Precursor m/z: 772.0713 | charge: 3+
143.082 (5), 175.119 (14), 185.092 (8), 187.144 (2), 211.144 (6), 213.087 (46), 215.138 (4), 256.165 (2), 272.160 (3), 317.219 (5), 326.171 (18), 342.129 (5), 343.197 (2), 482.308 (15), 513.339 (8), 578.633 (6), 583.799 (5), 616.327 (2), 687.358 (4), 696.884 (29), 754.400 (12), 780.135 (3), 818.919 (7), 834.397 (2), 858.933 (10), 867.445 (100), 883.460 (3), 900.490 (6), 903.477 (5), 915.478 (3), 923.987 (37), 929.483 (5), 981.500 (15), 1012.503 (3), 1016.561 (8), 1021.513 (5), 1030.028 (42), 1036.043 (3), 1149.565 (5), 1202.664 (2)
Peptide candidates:
1. AALPDLPEDLLHEMMRPPLR, probability 0.99
Molecular formula: C102H168N28O29S2 | Organism: Cajanus cajan | Stretches of unproven order: H12-E13, M14-R16, P17-L19
Ions assigned: 143.082 = b2+; 175.119 = y1+; 185.092 = internal PD-CO; 211.144 = internal LP; 213.087 = internal PD; 256.165 = b3+; 326.171 = internal LPD; 342.129 = internal PED; 482.308 = y4+; 583.799 = y9++; 696.884 = y11++; 754.400 = y12++; 818.919 = y13++; 858.933 = y14-NH3++; 867.445 = y14++; 883.460 = y7-NH3+; 900.490 = y7+; 915.478 = y15-NH3++; 923.987 = y15++; 981.500 = y16++; 1012.503 = y8-NH3+; 1021.513 = y17-NH3++; 1030.028 = y17++; 1149.565 = y9-NH3+

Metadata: Organism of origin: Cajanus cajan. Proteins were subjected to digestion with trypsin. MS instrument: Q Exactive HF.